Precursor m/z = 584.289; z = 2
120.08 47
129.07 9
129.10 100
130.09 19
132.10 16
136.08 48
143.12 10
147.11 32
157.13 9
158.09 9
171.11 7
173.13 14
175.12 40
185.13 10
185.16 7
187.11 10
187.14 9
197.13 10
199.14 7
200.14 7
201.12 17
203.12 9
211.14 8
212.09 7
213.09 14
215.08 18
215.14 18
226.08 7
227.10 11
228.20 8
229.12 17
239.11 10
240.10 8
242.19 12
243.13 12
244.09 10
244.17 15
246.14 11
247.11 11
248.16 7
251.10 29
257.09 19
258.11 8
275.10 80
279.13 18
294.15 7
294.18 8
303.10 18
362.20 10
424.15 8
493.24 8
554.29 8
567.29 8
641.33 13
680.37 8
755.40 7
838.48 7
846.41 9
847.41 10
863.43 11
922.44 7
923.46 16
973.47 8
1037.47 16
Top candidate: IKFEM[Oxidation]EQNL (speculative)
Assigned peaks: 120.08 [immonium F]; 132.10 [y1]; 229.12 [y2-NH3]; 242.19 [b2]; 246.14 [y2]; 922.44 [b7]; 1037.47 [y8-NH3]

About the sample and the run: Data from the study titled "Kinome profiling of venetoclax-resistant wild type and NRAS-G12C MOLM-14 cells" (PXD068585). Sample organism: Homo sapiens. Enzyme: trypsin. Instrument used: Q Exactive HF. Fragmentation used: HCD.